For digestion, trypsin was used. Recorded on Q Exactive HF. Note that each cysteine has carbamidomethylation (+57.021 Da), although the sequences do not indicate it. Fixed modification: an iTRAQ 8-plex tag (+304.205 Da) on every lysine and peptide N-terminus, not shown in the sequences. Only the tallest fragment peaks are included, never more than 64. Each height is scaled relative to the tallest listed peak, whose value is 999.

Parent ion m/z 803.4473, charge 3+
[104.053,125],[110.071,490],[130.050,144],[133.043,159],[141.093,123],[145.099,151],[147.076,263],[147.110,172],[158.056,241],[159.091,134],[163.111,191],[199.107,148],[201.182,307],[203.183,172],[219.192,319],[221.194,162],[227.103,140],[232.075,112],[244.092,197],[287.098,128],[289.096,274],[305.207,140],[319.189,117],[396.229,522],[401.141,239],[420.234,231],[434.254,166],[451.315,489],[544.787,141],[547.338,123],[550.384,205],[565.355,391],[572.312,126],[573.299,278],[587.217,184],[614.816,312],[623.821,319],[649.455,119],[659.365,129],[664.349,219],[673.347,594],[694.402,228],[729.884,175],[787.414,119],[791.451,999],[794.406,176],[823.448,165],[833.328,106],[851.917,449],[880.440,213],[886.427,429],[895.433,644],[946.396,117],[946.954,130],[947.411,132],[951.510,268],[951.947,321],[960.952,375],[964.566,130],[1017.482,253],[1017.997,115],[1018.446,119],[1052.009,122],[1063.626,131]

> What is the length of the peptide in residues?
16 amino acid residues.

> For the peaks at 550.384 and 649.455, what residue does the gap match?
The two peaks differ by 99.071; this matches valine (V), residue mass 99.068.

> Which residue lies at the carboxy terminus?
Lysine, i.e. K.

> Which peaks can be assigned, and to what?
y1 = 451.315, y2 = 550.384, y3 = 649.455, y6 = 964.566, y7 = 1063.626, y13+++ = 572.312, b1 = 434.254, b2 = 547.338, b3 = 694.402, b4 = 823.448, b5 = 951.510, b6++ = 544.787, b7++ = 573.299, b8++ = 623.821, b9++ = 673.347, b11++ = 787.414, b13++ = 880.440, b8-H2O++ = 614.816, b9-H2O++ = 664.349, imm H = 110.071

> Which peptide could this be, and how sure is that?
{"ELFEQHGTVVEADVVK": "99%"}